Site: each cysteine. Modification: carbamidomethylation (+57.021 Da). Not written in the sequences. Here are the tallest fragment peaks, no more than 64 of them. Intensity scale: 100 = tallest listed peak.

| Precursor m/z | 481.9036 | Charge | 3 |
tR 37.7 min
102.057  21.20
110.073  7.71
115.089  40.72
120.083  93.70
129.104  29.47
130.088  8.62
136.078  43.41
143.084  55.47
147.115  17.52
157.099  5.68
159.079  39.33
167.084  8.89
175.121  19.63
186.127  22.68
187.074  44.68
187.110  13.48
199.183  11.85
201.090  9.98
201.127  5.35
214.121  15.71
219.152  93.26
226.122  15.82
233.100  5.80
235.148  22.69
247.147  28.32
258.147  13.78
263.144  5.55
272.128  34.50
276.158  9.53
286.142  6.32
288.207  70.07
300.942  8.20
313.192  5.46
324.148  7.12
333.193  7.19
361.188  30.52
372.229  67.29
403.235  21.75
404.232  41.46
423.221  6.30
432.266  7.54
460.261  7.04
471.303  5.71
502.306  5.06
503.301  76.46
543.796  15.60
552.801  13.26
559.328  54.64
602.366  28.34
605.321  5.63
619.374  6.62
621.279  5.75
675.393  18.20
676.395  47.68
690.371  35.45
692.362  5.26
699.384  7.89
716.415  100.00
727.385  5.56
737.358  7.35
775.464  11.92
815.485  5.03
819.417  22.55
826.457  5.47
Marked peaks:
mz,ion
110.073,Imm-H
130.088,y1-NH3
147.115,y1
258.147,y2-H2O
276.158,y2
423.221,b3
621.279,y5
Assignment: VWHITDATEDEK
ID confidence: 90%
Mods: none; Calculated mass: 1442.6678 Da; Mass error: +14.7 ppm; Bond coverage: 4 of 11; Observed mass: 1442.689 Da

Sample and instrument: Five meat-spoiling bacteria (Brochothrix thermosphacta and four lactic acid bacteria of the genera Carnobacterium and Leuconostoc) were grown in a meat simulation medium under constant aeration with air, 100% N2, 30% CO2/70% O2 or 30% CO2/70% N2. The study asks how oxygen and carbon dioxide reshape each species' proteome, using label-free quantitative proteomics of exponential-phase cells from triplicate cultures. Recorded for this sample: material: bacterial cells; medium: meat simulation medium; time: exponential growth phase. Enzymatic digestion was performed using trypsin. The spectra come from Q Exactive HF-X, and fragmentation was by HCD.